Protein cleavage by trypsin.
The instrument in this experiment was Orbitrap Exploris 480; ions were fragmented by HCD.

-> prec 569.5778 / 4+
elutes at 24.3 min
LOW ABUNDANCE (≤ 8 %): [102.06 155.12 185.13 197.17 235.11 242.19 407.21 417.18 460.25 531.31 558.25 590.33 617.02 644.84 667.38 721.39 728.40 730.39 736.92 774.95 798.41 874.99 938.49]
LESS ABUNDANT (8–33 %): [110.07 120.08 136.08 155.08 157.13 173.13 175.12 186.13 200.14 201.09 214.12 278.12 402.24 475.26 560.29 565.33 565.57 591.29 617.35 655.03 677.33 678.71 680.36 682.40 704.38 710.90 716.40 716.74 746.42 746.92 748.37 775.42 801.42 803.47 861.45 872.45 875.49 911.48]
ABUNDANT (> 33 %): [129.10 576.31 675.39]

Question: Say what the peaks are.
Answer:
- 175.12: y1 +R
- 475.26: y4 +TAQ
- 576.31: y5 +T
- 675.39: y6 +V
- 803.47: y7 +K
- 402.24: y7 2+
- 565.33: y11 2+
- 710.90: y13 2+ +YQ
- 774.95: y14 2+ +K
- 874.99: y16 2+ +AE
- 655.03: y18 3+ +DV
- 678.71: y19 3+ +A
- 716.40: y20 3+ +I
- 242.19: b2 +KI
- 644.84: b12 2+
- 680.36: b13 2+ +A
- 736.92: b14 2+ +L
- 728.40: b14-NH3 2+
- 214.12: int(AAA)
- 102.06: immonium E
- 136.08: immonium Y
- 716.74: y20 3+ iso1
- 875.49: y16 2+ iso1

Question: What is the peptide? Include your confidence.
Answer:
1) KIADVAEKYQAAALKVTTAQR [99%]

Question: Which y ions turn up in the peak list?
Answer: y1, y4, y5, y6, y7, y11, y13, y14, y16, y18, y19 and y20.

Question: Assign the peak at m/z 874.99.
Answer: m/z 874.99 = y16 2+; the last 16 residues (AEKYQAAALKVTTAQR), charge 2+.